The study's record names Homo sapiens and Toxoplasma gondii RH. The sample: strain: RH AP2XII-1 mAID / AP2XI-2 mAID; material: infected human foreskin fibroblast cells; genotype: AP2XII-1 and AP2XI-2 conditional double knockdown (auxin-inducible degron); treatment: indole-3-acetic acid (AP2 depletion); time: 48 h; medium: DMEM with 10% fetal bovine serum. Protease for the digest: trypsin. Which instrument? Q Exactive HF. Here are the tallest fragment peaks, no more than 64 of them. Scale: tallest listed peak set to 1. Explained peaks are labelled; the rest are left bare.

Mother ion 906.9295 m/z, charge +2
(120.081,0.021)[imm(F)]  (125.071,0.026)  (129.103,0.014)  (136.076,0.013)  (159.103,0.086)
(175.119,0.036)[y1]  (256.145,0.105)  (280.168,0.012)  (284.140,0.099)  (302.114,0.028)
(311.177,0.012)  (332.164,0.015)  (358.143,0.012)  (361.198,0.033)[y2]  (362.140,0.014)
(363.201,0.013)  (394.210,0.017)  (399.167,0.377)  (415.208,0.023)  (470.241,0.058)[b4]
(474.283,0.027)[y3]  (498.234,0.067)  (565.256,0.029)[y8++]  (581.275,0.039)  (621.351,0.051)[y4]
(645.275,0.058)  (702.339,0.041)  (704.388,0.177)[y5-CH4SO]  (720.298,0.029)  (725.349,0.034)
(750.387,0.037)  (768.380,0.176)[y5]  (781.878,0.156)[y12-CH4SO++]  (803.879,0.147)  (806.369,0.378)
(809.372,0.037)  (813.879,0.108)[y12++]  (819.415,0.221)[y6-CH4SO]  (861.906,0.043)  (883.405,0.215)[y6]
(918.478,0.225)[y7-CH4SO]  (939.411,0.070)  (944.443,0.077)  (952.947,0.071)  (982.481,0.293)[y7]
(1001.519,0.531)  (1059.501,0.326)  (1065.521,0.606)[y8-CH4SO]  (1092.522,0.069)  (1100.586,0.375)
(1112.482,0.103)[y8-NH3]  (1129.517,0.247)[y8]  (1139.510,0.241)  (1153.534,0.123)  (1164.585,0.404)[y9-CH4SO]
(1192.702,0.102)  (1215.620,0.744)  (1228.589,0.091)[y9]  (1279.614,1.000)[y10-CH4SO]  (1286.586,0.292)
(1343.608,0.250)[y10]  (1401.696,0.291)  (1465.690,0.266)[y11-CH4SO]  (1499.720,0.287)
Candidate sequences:
1. SVPWDVM(+15.99)VDM(+15.99)FLWR (high)
PTMs: oxidation on M7 and oxidation on M10
Matched intensity: 47%
Cleavages seen: 11 of 13
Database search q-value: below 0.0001
From protein: Small ribosomal subunit protein uS2 (Q8MPF7)
Protein positions: 194-207
Taxon: Toxoplasma gondii
Observed mass: 1811.844 Da
Residues whose order the peaks leave open: S1-V2, P3-W4